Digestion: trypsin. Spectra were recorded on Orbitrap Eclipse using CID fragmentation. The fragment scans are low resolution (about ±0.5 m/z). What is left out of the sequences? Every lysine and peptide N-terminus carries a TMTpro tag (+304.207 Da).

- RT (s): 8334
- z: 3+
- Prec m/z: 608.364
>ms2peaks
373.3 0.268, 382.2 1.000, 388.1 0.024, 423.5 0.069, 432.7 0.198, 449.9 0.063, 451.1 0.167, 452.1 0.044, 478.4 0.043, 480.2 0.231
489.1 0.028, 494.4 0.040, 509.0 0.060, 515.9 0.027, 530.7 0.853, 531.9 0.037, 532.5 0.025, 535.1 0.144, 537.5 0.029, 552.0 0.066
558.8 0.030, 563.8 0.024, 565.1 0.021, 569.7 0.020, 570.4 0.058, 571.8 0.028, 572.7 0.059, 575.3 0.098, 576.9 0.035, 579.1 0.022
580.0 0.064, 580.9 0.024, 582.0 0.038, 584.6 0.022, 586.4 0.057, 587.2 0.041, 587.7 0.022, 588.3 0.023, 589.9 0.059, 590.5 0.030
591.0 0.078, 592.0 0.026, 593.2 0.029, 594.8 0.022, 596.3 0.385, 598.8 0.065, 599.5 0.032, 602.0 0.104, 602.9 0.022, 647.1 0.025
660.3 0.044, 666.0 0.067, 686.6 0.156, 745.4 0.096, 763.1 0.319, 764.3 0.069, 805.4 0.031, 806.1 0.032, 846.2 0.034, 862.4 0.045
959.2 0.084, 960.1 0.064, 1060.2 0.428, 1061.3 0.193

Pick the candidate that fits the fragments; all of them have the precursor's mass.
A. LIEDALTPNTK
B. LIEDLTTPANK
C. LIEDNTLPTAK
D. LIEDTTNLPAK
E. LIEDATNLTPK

Selected: A, LIEDALTPNTK.

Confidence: 0.99
Fragment ions:
| m/z | ion |
|---|---|
| 382.2 | y4++ |
| 432.7 | y5++ |
| 451.1 | y1 |
| 452.1 | y1 iso1 |
| 480.2 | b6++ or y6-H2O++ |
| 489.1 | y6++ |
| 530.7 | b7++ |
| 535.1 | y2-NH3 |
| 552.0 | y2 |
| 582.0 | y8++ |
| 602.0 | precursor-H2O+++ |
| 666.0 | y3 |
| 686.6 | b10++ |
| 763.1 | y4 |
| 959.2 | b6 |
| 960.1 | b6 iso1 |
| 1060.2 | b7 |
| 1061.3 | b7 iso1 |